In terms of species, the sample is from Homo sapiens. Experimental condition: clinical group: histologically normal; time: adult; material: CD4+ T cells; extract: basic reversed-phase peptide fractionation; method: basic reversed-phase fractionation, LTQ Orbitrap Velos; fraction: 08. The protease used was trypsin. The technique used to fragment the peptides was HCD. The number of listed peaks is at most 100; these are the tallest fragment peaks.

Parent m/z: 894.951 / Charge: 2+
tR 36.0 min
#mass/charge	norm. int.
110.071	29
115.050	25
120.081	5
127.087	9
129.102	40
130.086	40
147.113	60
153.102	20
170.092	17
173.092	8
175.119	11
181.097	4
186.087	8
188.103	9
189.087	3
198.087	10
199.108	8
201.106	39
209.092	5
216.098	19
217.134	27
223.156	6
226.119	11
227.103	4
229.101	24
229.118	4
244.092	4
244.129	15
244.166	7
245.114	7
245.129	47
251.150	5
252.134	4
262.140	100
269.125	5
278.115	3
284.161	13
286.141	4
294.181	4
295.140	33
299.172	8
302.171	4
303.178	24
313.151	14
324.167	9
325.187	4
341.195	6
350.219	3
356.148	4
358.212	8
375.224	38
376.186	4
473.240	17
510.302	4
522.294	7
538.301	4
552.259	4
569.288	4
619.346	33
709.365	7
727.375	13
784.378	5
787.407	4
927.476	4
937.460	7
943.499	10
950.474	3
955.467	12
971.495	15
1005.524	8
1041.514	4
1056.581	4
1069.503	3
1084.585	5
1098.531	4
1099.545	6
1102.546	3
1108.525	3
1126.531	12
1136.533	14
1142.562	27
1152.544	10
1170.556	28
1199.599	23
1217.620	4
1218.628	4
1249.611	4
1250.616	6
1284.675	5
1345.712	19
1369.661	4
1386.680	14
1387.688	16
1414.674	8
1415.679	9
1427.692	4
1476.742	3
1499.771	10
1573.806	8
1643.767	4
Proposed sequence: (carb)-ATPMPSRPSTTPFIDK, confident, 99%
Modifications: carbamylation on the N-terminus | Explained intensity: 66% | Source protein: Microtubule-associated protein 4 (MAP4, P27816) | Residues: 891-906 | Protein's organism: Homo sapiens | Precursor neutral mass: 1787.887 Da
Peak identities: y2 (262.140); y1 (147.113); internal-PF (245.129); y1-H2O (129.102); y1-NH3 (130.086); internal-PM-CO (201.106); y3 (375.224); b3-H2O (295.140); y5 (619.346); b11 (1170.556); a11 (1142.562); internal-PF-CO (217.134); b1 (115.050); internal-PM (229.101); b2 (216.098); y12 (1345.712); internal-PFID (473.240); a13 13C (1387.688); y2-H2O (244.129); b3 (313.151); a13 (1386.680); b11-H2O (1152.544); b2-H2O (198.087); a2 (188.103); b13 13C (1415.679); internal-PFI (358.212); b13 (1414.674); internal-TP (199.108); y9 (1005.524); y14 (1573.806); y4 (522.294); y2-NH3 (245.114); internal-PSR (341.195); b12-H2O 13C (1250.616); b7 (784.378); immonium F (120.081); internal-PMPSR (569.288); internal-TP-H2O (181.097); internal-PST (286.141); a10 (1041.514); b12-H2O (1249.611); internal-ID (229.118); internal-FID (376.186); y14++ (787.407); y13 (1476.742); b10 (1069.503); internal-ST (189.087)